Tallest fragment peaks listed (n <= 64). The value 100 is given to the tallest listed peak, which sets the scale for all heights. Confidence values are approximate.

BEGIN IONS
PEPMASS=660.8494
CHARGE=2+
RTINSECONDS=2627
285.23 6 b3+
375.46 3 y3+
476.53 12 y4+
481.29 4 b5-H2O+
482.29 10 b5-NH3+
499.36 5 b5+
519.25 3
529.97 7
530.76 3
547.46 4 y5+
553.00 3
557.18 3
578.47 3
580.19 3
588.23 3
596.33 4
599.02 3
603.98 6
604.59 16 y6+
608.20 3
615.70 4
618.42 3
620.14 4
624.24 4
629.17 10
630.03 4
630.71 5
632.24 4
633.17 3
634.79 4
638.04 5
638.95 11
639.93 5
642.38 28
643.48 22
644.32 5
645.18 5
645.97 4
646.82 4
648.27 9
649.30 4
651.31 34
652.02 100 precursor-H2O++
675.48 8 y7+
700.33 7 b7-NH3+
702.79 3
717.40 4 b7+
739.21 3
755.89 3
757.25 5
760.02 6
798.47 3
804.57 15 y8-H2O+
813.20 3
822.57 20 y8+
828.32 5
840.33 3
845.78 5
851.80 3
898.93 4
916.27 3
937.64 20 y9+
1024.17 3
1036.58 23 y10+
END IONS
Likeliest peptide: QGVVDFAGATLSR
Match probability: 99%
Modifications: none
Elemental formula: C57H93N17O19
Calculated mass: 1319.6834 Da
Mass error: +0.7 ppm
Matched intensity: 48%
Backbone bonds with an ion: 8 of 12
Observed mass: 1319.684 Da
Order taken from the database: Q1-V3, L11-R13

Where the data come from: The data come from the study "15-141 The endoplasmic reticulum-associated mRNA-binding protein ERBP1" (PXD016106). The sample material stems from Trypanosoma brucei. Sample conditions: material: bloodstream-form cells, affinity-purified protein complexes; extract: tandem affinity purification eluate. Protease for the digest: trypsin. Note that the data were acquired on LTQ Orbitrap with CID fragmentation. Expect fragment mass errors of up to 0.5 m/z.